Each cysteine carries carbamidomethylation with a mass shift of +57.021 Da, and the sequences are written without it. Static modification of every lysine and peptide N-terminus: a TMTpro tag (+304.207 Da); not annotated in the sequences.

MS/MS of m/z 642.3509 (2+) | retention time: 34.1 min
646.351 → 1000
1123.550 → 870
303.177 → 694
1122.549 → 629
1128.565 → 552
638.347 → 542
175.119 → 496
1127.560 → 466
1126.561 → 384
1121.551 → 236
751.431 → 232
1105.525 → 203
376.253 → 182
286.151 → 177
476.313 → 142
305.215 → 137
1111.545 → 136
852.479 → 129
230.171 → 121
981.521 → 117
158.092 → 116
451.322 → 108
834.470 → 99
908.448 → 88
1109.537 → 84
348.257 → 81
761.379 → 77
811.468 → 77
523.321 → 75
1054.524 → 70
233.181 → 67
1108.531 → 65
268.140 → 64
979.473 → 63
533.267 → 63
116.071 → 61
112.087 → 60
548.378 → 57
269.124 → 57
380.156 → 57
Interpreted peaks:
y1+	175.119
y2+	303.177
y4+	533.267
y5+	646.351
y6+	761.379
y7+	908.448
b1+	376.253
b2+	523.321
b3+	638.347
b4+	751.431
b5+	852.479
b6+	981.521
y1-NH3+	158.092
y2-NH3+	286.151
b5-H2O+	834.470
a1+	348.257
imm(R-NH3)	112.087
whole tag	305.215
Match: AFDLTEQR, 99%
Modified residues: only the fixed ones
Theoretical neutral mass: 1282.6842 Da
Error: +2.4 ppm
Matched intensity: 49%
Cleavages seen: 7 of 7
Protein match: Serine/threonine-protein kinase tousled-like 2 (TLK2, Q86UE8)
Location: 479-486
Organism: Homo sapiens

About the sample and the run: The sample originates from Homo sapiens. Conditions of this sample: material: cells. Digest: trypsin. The fragments were produced by HCD.